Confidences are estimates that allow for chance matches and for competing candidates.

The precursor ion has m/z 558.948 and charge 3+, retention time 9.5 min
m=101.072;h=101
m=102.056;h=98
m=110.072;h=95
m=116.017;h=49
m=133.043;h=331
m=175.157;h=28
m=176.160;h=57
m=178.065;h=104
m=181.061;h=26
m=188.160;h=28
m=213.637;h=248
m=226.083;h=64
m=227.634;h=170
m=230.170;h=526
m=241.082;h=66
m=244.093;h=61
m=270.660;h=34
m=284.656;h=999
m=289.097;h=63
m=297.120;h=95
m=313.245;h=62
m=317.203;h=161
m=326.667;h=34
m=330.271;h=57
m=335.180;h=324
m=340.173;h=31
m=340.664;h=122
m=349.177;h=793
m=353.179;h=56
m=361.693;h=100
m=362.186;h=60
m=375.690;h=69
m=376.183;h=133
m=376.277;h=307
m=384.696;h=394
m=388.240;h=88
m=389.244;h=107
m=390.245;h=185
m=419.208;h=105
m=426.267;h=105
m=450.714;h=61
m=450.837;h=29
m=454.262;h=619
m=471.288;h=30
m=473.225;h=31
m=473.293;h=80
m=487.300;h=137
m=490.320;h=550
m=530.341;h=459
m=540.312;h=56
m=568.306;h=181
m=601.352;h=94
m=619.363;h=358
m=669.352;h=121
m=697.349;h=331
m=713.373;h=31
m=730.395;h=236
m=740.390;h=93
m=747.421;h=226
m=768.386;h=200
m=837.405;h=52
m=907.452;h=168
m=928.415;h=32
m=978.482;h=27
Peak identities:
ion	m/z
Q immonium	101.072
E immonium	102.056
H immonium	110.072
C(cam) immonium	133.043
int(NE-H2O)	226.083
b2^2+	227.634
whole tag	230.170
int(NE)	244.093
b3^2+	284.656
int(C[Carbamidomethyl]Q)	289.097
b1	317.203
b4-H2O^2+	340.173
b4-NH3^2+	340.664
b4^2+	349.177
b5-H2O^2+	375.690
b5-NH3^2+	376.183
y1	376.277
b5^2+	384.696
a2	426.267
b2	454.262
y2-NH3	473.293
y2	490.320
a3	540.312
b3	568.306
y3-H2O	601.352
y3	619.363
a4	669.352
b4	697.349
y4-NH3	730.395
a5	740.390
y4	747.421
b5	768.386
y5	907.452
b6	928.415
y6	978.482
Leading candidate: [TMT6plex]-SHNEAC[Carbamidomethyl]QENK[TMT6plex] [0.99]
Modified residues: a TMT 6/10/11-plex tag on the N-terminus, carbamidomethylation on C6 and a TMT 6/10/11-plex tag on K10 | Chemical formula: C62[13C]8H113N19[15N]2O24S | Theoretical neutral mass: 1673.8197 Da | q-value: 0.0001 | Organism: Homo sapiens | Precursor neutral mass: 1673.822 Da | Residues the ladder does not order: none

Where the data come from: Source species: Homo sapiens. The proteins had been digested by trypsin. Measured on Q Exactive (HCD).